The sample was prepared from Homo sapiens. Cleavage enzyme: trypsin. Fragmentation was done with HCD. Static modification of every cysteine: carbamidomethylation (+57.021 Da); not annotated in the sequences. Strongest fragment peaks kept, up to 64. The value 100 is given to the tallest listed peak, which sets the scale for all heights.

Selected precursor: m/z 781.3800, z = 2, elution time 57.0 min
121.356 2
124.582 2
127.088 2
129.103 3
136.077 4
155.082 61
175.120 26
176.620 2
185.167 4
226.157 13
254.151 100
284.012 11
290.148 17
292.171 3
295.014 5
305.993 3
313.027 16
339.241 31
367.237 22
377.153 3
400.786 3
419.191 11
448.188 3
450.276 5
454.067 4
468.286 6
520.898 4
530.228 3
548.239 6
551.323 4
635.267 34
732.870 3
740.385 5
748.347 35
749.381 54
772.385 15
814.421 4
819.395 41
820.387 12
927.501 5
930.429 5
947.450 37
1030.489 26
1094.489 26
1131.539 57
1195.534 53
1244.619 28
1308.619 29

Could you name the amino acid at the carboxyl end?
Residue: arginine (R).

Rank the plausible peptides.
PGVITM[Oxidation]QALSEEDR - good

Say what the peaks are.
175.120 = y1, 290.148 = y2, 419.191 = y3, 548.239 = y4, 635.267 = y5, 748.347 = y6, 819.395 = y7, 947.450 = y8, 1094.489 = y9, 1195.534 = y10, 1308.619 = y11, 155.082 = b2, 254.151 = b3, 367.237 = b4, 468.286 = b5, 814.421 = b8, 927.501 = b9, 530.228 = y4-18, 930.429 = y8-17, 1030.489 = y9-64, 1131.539 = y10-64, 1244.619 = y11-64, 450.276 = b5-18, 551.323 = b6-64, 127.088 = a2, 226.157 = a3, 339.241 = a4, 749.381 = p-64^2, 772.385 = p-18^2, 377.153 = internal TM[Oxidation]Q, 448.188 = internal TM[Oxidation]QA

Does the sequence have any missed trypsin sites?
It has none.

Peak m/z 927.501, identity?
m/z 927.501 is due to b9, that is, the first 9 residues (PGVITMQAL), charge 1+.

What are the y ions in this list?
y1, y2, y3, y4, y5, y6, y7, y8, y9, y10 and y11.